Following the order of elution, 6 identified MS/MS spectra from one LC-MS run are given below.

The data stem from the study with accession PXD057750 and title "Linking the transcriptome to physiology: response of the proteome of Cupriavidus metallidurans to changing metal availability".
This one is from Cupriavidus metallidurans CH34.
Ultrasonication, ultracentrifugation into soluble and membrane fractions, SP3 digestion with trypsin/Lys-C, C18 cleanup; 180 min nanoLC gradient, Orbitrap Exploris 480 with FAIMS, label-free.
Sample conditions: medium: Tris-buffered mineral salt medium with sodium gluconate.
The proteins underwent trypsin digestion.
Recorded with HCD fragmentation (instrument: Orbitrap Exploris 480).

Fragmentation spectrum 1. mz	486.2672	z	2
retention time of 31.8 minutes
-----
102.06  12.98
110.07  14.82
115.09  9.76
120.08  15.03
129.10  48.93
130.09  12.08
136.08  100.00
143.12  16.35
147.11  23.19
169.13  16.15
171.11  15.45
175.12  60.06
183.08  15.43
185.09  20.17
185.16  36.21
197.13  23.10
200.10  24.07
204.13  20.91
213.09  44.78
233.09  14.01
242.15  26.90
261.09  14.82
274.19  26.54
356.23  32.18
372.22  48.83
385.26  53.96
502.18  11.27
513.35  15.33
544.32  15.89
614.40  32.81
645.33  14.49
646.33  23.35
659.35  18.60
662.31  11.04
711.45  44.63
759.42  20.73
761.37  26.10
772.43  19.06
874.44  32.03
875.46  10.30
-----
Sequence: AQIDAINAR (confidence 90%)
Molecular formula: C40H70N14O14 | Theoretical neutral mass: 970.5196 Da | Bond coverage: 4 of 8 | Protein: S-transferase (yqjG, Q1LMT7)
Marked peaks: 175.12 (y1) | 544.32 (y5) | 659.35 (y6) | 772.43 (y7) | 200.10 (b2) | 183.08 (b2-NH3)

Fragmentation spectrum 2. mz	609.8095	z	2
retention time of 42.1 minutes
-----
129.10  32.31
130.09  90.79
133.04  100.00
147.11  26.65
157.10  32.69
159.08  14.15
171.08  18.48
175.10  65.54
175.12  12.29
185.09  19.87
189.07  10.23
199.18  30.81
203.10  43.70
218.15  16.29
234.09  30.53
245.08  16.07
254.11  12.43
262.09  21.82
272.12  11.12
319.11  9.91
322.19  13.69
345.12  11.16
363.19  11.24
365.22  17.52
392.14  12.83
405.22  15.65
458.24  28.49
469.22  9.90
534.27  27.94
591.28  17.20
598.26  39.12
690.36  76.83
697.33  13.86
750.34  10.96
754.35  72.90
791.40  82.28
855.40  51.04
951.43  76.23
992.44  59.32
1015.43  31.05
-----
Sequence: ILGGQYEPGER (confidence 90%)
Molecular formula: C53H83N15O18 | Theoretical neutral mass: 1217.6041 Da | Bond coverage: 4 of 10 | Protein: Transcriptional regulator, GntR family (Rmet_3629, Q1LH75)
Marked peaks: 175.12 (y1) | 458.24 (y4) | 750.34 (y6) | 992.44 (y9) | 199.18 (a2)
Probably co-isolated: TTC[Carbamidomethyl]TGVEM[Oxidation]FR/2 at m/z 609.27, with 203.10 (b2) | 322.19 (y2) | 469.22 (y3) | 598.26 (y4) | 697.33 (y5) | 754.35 (y6) | 855.40 (y7) | 1015.43 (y8)

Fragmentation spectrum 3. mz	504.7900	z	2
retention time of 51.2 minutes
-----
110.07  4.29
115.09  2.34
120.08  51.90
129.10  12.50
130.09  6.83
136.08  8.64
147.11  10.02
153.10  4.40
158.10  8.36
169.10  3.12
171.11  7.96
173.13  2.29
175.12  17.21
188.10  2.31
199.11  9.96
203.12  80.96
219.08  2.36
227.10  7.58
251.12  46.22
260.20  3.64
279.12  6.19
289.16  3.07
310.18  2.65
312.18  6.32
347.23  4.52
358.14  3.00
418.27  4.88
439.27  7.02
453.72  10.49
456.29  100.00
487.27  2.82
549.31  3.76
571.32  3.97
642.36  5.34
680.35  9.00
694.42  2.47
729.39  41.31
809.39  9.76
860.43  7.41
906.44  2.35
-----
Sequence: NTVVSVVYK (confidence 90%)
Molecular formula: C46H77N11O14 | Theoretical neutral mass: 1007.5651 Da | Bond coverage: 3 of 8 | Protein: peptidylprolyl isomerase (slyD, Q1LPG7)
Marked peaks: 147.11 (y1) | 310.18 (y2) | 694.42 (y6) | 129.10 (y1-H2O) | 130.09 (y1-NH3) | 188.10 (a2) | 136.08 (imm. Y)
Probably co-isolated: FMSADPALR/2 at m/z 504.25, with 175.12 (y1) | 279.12 (b2) | 456.29 (y4) | 571.32 (y5) | 642.36 (y6) | 729.39 (y7) | 860.43 (y8)

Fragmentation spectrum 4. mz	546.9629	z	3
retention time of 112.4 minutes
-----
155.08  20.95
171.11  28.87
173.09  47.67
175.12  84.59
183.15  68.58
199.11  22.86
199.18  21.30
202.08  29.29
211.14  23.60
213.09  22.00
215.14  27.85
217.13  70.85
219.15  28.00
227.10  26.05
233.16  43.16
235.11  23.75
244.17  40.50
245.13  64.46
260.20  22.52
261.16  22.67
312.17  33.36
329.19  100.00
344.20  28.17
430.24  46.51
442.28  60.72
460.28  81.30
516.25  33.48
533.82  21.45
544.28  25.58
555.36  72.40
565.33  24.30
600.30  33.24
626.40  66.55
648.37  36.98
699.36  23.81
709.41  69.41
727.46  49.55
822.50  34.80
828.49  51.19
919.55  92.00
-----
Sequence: NDPFVFPLGAGHVIR (confidence 90%)
Molecular formula: C77H115N21O19 | Theoretical neutral mass: 1637.8678 Da | Bond coverage: 5 of 14 | Protein: Peptidyl-prolyl cis-trans isomerase (fbp, Q1LQ78)
Marked peaks: 175.12 (y1) | 709.41 (y7) | 822.50 (y8) | 919.55 (y9) | 460.28 (y9 2+) | 533.82 (y10 2+) | 648.37 (y12-NH3 2+) | 202.08 (a2) | 344.20 (PFV internal)
Probably co-isolated: ATQADIVITTALIPGR/3 at m/z 547.32, with 173.09 (b2) | 329.19 (y3) | 442.28 (y4) | 555.36 (y5) | 600.30 (b6) | 626.40 (y6) | 828.49 (y8)

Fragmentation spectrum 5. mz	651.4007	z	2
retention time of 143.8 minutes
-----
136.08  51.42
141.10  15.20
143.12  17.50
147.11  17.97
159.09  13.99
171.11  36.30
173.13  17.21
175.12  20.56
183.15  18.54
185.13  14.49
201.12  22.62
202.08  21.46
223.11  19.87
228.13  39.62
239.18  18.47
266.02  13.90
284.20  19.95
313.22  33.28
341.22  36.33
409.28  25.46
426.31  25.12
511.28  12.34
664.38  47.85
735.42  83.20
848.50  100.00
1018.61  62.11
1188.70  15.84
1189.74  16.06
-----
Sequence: IGLGLLAYINVR (confidence 99%)
Molecular formula: C61H104N16O15 | Theoretical neutral mass: 1300.7867 Da | Bond coverage: 8 of 11 | Protein: Transcriptional regulator, AsnC/Lrp-family (Rmet_3379, Q1LHX5)
Marked peaks: 175.12 (y1) | 664.38 (y5) | 735.42 (y6) | 848.50 (y7) | 1018.61 (y9) | 1188.70 (y11) | 171.11 (b2) | 284.20 (b3) | 341.22 (b4) | 143.12 (a2) | 313.22 (a4) | 185.13 (LA internal) | 228.13 (IN internal) | 136.08 (imm. Y)

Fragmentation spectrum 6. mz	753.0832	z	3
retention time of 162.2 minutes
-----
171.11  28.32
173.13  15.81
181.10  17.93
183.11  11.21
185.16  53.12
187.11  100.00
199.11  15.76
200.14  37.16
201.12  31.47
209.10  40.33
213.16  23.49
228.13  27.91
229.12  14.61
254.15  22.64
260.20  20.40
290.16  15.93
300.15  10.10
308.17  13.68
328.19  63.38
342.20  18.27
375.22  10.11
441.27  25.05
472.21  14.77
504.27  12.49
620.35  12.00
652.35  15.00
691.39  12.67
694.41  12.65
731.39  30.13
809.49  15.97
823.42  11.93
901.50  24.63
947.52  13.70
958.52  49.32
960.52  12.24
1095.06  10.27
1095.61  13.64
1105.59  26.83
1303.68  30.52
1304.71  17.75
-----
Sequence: LVDIIASLEPTFGGINLEDIK (confidence 99%)
Molecular formula: C103H169N23O33 | Theoretical neutral mass: 2256.2253 Da | Bond coverage: 11 of 20 | Protein: Fused malic enzyme oxidoreductase phosphotransacetylase (maeB1, Q1LIV8)
Marked peaks: 260.20 (y2) | 375.22 (y3) | 504.27 (y4) | 731.39 (y6) | 901.50 (y8) | 958.52 (y9) | 1105.59 (y10) | 1303.68 (y12) | 652.35 (y12 2+) | 213.16 (b2) | 328.19 (b3) | 441.27 (b4) | 694.41 (b7-H2O) | 185.16 (a2) | 171.11 (GI internal) | 173.13 (SL-CO internal) | 181.10 (PT-H2O internal) | 183.11 (SL-H2O internal) | 199.11 (PT internal) | 200.14 (IN-CO internal) | 201.12 (SL internal) | 228.13 (IN internal) | 229.12 (DI internal) | 342.20 (DII internal) | 472.21 (NLED internal)